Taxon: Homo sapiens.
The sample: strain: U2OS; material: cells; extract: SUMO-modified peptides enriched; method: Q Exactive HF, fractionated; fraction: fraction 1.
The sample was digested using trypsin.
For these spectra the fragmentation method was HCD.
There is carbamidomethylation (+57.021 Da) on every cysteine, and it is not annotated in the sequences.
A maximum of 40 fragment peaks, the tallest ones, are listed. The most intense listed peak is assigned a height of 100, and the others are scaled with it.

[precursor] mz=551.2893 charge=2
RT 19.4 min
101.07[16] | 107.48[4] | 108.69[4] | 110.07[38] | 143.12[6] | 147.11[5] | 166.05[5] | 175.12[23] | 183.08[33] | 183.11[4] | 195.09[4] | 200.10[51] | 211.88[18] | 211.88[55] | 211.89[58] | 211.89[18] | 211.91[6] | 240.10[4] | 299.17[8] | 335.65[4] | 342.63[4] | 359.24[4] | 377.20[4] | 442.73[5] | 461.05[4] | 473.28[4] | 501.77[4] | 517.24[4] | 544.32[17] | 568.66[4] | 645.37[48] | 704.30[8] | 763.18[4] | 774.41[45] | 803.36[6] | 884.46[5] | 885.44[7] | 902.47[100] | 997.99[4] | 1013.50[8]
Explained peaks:
ion	m/z
Q immonium	101.07
y1	175.12
b2-NH3	183.08
b2	200.10
int. NAI	299.17
y3	359.24
y8-H2O++	442.73
y4	473.28
y5	544.32
y6	645.37
y7	774.41
y8-H2O	884.46
y8-NH3	885.44
y8	902.47
y9-NH3	1013.50
Candidate peptides: {"AQQETANAIR": "confident"}
Molecular formula: C44H76N16O17 | Error: +6.0 ppm | Cleavages seen: 7 of 9 | Source protein: Myb-related transcription factor, partner of profilin (MYPOP, Q86VE0) | Protein positions: 265-274 | Taxon: Homo sapiens | Order taken from the database: A1-Q2, A8-I9